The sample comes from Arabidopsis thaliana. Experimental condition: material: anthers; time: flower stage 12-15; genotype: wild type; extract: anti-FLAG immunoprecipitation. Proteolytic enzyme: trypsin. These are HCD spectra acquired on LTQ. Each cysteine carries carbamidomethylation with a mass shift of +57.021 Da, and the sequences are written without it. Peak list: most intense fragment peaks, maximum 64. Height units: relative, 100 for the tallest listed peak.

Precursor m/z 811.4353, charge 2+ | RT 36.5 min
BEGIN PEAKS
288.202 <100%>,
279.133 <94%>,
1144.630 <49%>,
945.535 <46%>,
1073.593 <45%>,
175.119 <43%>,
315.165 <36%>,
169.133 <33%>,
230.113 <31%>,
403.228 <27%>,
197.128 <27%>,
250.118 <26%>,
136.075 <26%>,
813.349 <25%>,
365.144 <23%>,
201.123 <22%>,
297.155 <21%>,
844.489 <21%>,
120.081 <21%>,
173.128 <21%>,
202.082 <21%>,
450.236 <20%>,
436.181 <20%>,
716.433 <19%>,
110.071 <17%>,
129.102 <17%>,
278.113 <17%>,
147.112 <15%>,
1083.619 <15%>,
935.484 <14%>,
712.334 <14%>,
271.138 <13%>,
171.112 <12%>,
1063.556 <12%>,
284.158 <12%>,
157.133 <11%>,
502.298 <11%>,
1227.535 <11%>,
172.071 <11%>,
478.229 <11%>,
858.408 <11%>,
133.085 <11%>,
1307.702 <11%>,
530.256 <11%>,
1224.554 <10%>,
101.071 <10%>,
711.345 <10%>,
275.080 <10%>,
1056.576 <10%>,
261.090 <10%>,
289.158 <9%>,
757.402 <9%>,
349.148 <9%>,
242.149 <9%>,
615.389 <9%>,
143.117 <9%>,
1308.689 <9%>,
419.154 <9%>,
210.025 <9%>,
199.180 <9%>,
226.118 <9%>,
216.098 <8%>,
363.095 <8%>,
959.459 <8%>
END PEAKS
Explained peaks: y1 = 175.119 | y2 = 288.202 | y3 = 403.228 | y4 = 502.298 | y6 = 716.433 | y7 = 844.489 | y8 = 945.535 | y9 = 1073.593 | y10 = 1144.630 | y11 = 1307.702 | b2 = 201.123 | b3 = 315.165 | b4 = 478.229 | y9-NH3 = 1056.576 | b3-H2O = 297.155 | a2 = 173.128 | a4 = 450.236 | SN internal = 202.082 | QT internal = 230.113 | NY-CO internal = 250.118 | NY internal = 278.113 | NYA internal = 349.148 | SNY internal = 365.144 | SNYA internal = 436.181 | imm(Q) = 101.071 | imm(Y) = 136.075
Top candidate: ISNYAQTQTLVDLR
How sure: secure, 99%
Mods: none
Chemical formula: C70H116N20O24
Calculated monoisotopic mass: 1620.8471 Da
Error: +5.5 ppm
Matched intensity: 55%
Backbone bonds with an ion: 11 of 13
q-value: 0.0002
Observed mass: 1620.856 Da